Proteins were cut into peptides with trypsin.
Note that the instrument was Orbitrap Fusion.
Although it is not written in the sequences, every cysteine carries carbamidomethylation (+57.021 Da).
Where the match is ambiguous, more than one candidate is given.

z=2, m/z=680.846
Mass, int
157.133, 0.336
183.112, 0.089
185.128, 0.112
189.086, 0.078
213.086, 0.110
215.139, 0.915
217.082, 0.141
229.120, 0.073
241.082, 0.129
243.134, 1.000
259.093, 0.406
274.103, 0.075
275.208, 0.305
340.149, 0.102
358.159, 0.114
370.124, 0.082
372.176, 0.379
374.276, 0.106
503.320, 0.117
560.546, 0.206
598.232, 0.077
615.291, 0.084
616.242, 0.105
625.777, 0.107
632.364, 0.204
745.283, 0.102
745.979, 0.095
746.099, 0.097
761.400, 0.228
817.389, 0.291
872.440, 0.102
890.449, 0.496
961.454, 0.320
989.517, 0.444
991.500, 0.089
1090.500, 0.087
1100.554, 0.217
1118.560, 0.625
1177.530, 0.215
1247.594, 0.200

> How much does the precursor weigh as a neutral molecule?
Computed: 1359.677 Da. Method: (m/z − 1.00728) × 2.

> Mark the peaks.
275.208 is y2, 374.276 is y3, 503.320 is y4, 632.364 is y5, 761.400 is y6, 890.449 is y7, 989.517 is y8, 1118.560 is y9, 1247.594 is y10, 243.134 is b2, 372.176 is b3, 872.440 is y7-H2O, 1100.554 is y9-H2O, 615.291 is y10-H2O(2+), 215.139 is a2, 229.120 is internal EV, 241.082 is internal EE-H2O, 259.093 is internal EE, 340.149 is internal EEV-H2O, 358.159 is internal EEV

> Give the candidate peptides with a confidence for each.
IEEVEEEEVKK, 99%

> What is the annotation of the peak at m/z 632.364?
m/z: 632.364 | Ion: y5 | Description: the last 5 residues (EEVKK), charge 1+

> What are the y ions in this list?
y2, y3, y4, y5, y6, y7, y8, y9 and y10.

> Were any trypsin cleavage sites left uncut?
1 in total, after K10.

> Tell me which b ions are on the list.
b2 and b3.